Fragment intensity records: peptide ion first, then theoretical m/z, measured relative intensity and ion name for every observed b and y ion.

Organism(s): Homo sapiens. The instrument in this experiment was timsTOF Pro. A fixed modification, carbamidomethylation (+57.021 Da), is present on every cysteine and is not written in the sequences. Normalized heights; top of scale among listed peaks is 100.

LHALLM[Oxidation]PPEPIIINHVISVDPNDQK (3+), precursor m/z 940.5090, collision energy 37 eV
251.150 65 b2
275.171 28 y2
322.187 47 b3
435.271 77 b4
445.252 39 b8++
548.355 26 b5
558.299 77 b10++
601.294 100 y5
626.320 47 y11++
671.384 42 b12++
683.341 49 y12++
695.391 56 b6
727.926 73 b13++
739.884 85 y13++
792.444 40 b7
815.389 40 y7
853.477 41 b15++
901.494 56 y16++
902.421 18 y8
959.553 34 b17++
1015.505 29 y9
1063.068 58 y19++
1110.116 46 b20++
1114.574 23 y10
1115.592 26 b10
1136.586 42 y20++
1228.676 43 b11
1273.178 44 b23++
1285.188 32 y23++
1365.676 31 y12

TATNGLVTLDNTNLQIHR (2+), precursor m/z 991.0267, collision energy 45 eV
312.178 57 y2
388.183 62 b4
425.262 25 y3
445.204 100 b5
553.320 32 y4
558.288 82 b6
657.357 34 b7
758.404 52 b8
780.448 23 y6
871.488 22 b9
881.495 55 y7
995.538 51 y8
1100.558 24 b11
1110.565 12 y9
1223.649 10 y10
1324.697 10 y11
1423.765 25 y12
1593.871 47 y14

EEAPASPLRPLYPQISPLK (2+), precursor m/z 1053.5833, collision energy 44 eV
330.130 16 b3
357.250 60 y3
444.282 43 y4
557.366 52 y5
585.251 48 b6
782.477 100 y7
945.540 8 y8
951.489 36 b9
1155.677 7 y10

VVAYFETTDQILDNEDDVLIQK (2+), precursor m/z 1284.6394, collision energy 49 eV
275.171 82 y2
388.255 79 y3
501.340 81 y4
580.313 58 b5
709.356 100 b6
830.462 47 y7
911.451 45 b8
1026.478 29 b9
1188.574 32 y10
1267.620 56 b11
1301.658 35 y11

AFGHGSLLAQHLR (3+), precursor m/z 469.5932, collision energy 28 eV
213.135 88 y3++
277.164 63 y4++
288.203 81 y2
369.224 49 y6++
413.193 20 b4
425.262 73 y3
470.215 45 b5
497.793 21 y9++
553.320 93 y4
557.247 56 b6
566.323 81 y10++
594.833 42 y11++
624.358 100 y5
670.331 44 b7
737.442 59 y6
783.415 49 b8
850.526 42 y7
854.452 20 b9
937.558 11 y8
994.579 29 y9

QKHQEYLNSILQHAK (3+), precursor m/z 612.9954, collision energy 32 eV
218.150 23 y2
257.161 21 b2
355.209 66 y3
355.221 47 y6++
394.220 19 b3
398.737 28 y7++
407.696 3 b6++
455.759 36 y8++
464.238 19 b7++
483.267 23 y4
521.259 15 b8++
522.278 21 b4
564.775 58 b9++
593.833 40 y10++
596.352 100 y5
621.317 21 b10++
651.321 16 b5
709.436 41 y6
790.913 28 y13++
796.468 23 y7
810.418 24 b13++
814.384 26 b6
845.937 22 b14++
910.510 44 y8
927.468 7 b7
1023.595 12 y9
1041.511 10 b8
1128.543 9 b9
1186.658 11 y10

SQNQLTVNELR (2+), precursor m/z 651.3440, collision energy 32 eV
288.203 43 y2
330.141 68 b3
458.199 47 b4
531.289 43 y4
571.283 28 b5
630.357 47 y5
731.405 100 y6
844.489 98 y7
972.547 27 y8
1086.590 37 y9

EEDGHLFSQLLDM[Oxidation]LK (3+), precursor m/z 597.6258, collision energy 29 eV
414.680 98 b7++
522.259 46 y4
568.200 77 b5
635.343 100 y5
681.284 42 b6
748.427 24 y6
828.352 12 b7
876.486 77 y7
963.518 24 y8
1043.443 24 b9
1110.586 47 y9

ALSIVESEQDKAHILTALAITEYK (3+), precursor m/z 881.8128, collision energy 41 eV
185.128 67 b2
272.160 63 b3
310.176 42 y2
385.245 62 b4
439.219 20 y3
484.313 50 b5
540.266 45 y4
613.356 39 b6
686.895 37 y12++
704.857 36 b13++
724.388 41 y6
761.399 77 b14++
817.941 57 b15++
837.472 48 y7
843.975 53 y15++
868.465 61 b16++
903.983 46 b17++
908.004 43 y16++
908.509 25 y8
960.525 33 b18++
972.525 56 y17++
1009.556 31 y9
1016.042 39 y18++
1072.516 49 b10
1080.563 21 y19++
1122.641 51 y10
1130.097 100 y20++
1167.631 49 b22++
1186.639 26 y21++
1200.611 8 b11
1230.155 36 y22++
1235.725 32 y11
1408.707 30 b13

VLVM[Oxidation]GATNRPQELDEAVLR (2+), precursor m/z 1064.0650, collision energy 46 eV
213.160 62 b2
458.309 52 y4
587.322 37 b6
587.351 88 y5
702.378 64 y6
1055.567 100 b10
1169.616 15 y10

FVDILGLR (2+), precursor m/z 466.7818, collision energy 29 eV
247.144 12 b2
288.203 17 y2
345.224 19 y3
362.171 23 b3
458.309 35 y4
475.255 15 b4
571.393 25 y5
686.420 100 y6
785.488 26 y7

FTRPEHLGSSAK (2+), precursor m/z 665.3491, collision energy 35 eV
405.224 75 b3
449.235 52 y5
562.320 66 y6
631.320 62 b5
699.378 90 y7
768.379 63 b6
828.421 100 y8
881.463 82 b7
925.474 37 y9
938.484 62 b8

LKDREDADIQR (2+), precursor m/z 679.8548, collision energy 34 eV
303.178 48 y2
416.262 90 y3
602.326 100 y5
642.357 13 b5
717.353 38 y6
757.384 70 b6
846.395 26 y7
943.448 14 b8
1056.532 33 b9
1184.591 32 b10